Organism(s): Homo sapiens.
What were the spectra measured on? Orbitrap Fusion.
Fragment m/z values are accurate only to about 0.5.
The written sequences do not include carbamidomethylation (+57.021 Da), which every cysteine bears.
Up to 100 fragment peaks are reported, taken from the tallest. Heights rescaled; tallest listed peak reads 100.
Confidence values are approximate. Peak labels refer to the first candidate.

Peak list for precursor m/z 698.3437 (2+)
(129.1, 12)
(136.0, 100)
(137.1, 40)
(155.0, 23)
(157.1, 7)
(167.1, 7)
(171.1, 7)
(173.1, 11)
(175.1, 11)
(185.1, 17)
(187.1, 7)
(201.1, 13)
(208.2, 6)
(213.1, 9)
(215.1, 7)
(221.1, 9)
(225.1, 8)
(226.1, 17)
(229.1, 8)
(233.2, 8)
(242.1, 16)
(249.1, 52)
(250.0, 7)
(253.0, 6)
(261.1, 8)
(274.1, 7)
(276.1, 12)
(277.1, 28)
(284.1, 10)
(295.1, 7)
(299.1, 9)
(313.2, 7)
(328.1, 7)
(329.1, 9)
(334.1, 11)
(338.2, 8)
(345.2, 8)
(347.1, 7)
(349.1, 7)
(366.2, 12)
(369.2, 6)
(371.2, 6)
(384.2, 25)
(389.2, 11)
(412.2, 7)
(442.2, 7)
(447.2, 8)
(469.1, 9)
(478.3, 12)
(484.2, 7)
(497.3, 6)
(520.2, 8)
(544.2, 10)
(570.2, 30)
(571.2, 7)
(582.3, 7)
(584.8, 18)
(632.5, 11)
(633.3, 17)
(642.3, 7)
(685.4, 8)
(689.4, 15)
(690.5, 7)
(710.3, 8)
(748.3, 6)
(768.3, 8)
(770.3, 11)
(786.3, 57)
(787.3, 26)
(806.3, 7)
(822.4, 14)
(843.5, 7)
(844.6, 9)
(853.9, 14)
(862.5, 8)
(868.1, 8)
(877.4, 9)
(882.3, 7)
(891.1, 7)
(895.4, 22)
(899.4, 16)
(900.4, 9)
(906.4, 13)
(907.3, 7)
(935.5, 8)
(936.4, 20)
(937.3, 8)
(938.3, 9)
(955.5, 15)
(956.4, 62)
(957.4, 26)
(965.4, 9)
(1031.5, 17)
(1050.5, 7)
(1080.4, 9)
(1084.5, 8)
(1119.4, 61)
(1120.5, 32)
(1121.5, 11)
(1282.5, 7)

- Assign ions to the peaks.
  {"y(1) +R[Label:13C(6)15N(4)]": 185.1, "y(2) +G": 242.1, "y(3) +A": 313.2, "y(4) +A": 384.2, "y(6) +GE": 570.2, "y(8) +SE": 786.3, "y(9) +L": 899.4, "y(10) +G": 956.4, "y(11) +Y": 1119.4, "y(12) +Y": 1282.5, "b(2) +LY": 277.1, "b(4) +YG": 497.3, "y(1)-H2O": 167.1, "y(2)-NH3": 225.1, "y(3)-H2O": 295.1, "y(4)-H2O": 366.2, "y(8)-H2O": 768.3, "y(9)-NH3": 882.3, "a(2)": 249.1, "a(3)": 412.2, "a(4)": 469.1, "a(5)": 582.3, "prec-H2O 2+": 689.4, "imm Y": 136.0, "y(6) isotope": 571.2, "y(8) isotope": 787.3, "y(9) isotope": 900.4, "y(10) isotope": 957.4, "y(11) isotope": 1120.5}

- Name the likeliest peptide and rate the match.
  LYYGLSEGEAAGR[Label:13C(6)15N(4)] [99%]

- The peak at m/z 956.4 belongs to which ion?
  The peak at m/z 956.4 is y(10): the last 10 residues (GLSEGEAAGR), charge 1+.